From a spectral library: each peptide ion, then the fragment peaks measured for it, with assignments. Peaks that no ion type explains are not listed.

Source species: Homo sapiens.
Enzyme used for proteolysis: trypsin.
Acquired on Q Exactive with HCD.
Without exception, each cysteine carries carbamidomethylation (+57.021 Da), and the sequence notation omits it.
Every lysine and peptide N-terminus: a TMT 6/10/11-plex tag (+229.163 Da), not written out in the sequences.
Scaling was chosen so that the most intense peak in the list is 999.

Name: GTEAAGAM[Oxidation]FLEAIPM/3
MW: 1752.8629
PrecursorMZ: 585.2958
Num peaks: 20
102.055 84 imm(E)
104.053 52 imm(M)
120.081 801 imm(F)
150.058 41 y1
230.171 192 cleaved tag
233.165 117 int(FL-CO)
243.134 90 int(LE)
247.111 999 y2
261.160 74 int(FL)
314.170 51 int(LEA)
517.285 112 b3
588.320 240 b4
631.358 40 a5
659.357 202 b5
716.379 482 b6
759.424 80 a7
787.416 645 b7
870.457 95 b8-CH4SO
934.451 377 b8
1081.525 108 b9
Certainty: 0.99

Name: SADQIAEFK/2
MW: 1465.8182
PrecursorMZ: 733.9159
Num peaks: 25
101.071 59 imm(Q)
120.081 79 imm(F)
230.170 999 cleaved tag
289.208 85 a1
317.202 201 b1
360.245 70 a2
376.275 539 y1
388.239 158 b2
503.266 788 b3
523.345 342 y2
631.325 425 b4
652.387 167 y3
716.413 131 a5
723.423 360 y4
724.911 66 p-H2O++
725.412 102 p-H2O++ isotope
744.409 325 b5
815.446 219 b6
836.509 112 y5
944.487 255 b7
947.546 88 y6-NH3
964.566 208 y6
1079.594 79 y7
1091.558 108 b8
1150.636 59 y8
Certainty: 0.99

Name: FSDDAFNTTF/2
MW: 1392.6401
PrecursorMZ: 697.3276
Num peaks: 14
120.081 999 imm(F)
166.086 110 y1
230.170 500 cleaved tag
249.124 44 y2-H2O
267.134 68 y2
377.238 55 b1
464.270 62 b2
579.297 139 b3
694.324 658 b4
737.363 57 a5
765.361 577 b5
884.436 149 a6
912.429 202 b6
1026.473 104 b7
Certainty: 0.99

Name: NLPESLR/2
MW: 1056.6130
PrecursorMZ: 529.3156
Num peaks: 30
112.087 104 imm(R-NH3)
158.093 269 y1-NH3
173.128 137 int(SL-CO)
175.119 999 y1
199.107 37 int(PE-CO)
201.123 43 int(SL)
211.144 37 int(LP)
227.102 170 int(PE)
230.171 853 cleaved tag
271.176 101 y2-NH3
288.202 87 y2
296.123 73 int(PES-H2O)
314.136 153 int(PES)
316.219 129 a1
344.214 727 b1
358.209 46 y3-NH3
375.236 402 y3
427.221 34 int(LPES)
429.308 274 a2
457.298 837 b2
520.802 92 p-NH3++
584.300 202 y5-NH3
601.330 405 y5
655.395 129 a4
683.393 527 b4
714.411 301 y6
742.432 158 a5
752.413 168 b5-H2O
753.403 76 b5-NH3
770.427 452 b5
Certainty: 0.95

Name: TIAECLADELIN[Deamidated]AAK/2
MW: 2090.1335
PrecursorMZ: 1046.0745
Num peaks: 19
102.055 77 imm(E)
230.170 999 cleaved tag
303.222 68 a1
331.218 254 b1
376.275 657 y1
416.305 61 a2
444.302 232 b2
447.314 210 y2
515.339 160 b3
518.351 855 y3
633.377 492 y4
644.384 208 b4
746.461 169 y5
804.414 232 b5
917.495 144 b6
1103.566 309 b8
1232.609 246 b9
1345.687 162 b10
1573.797 155 b12
Certainty: 0.99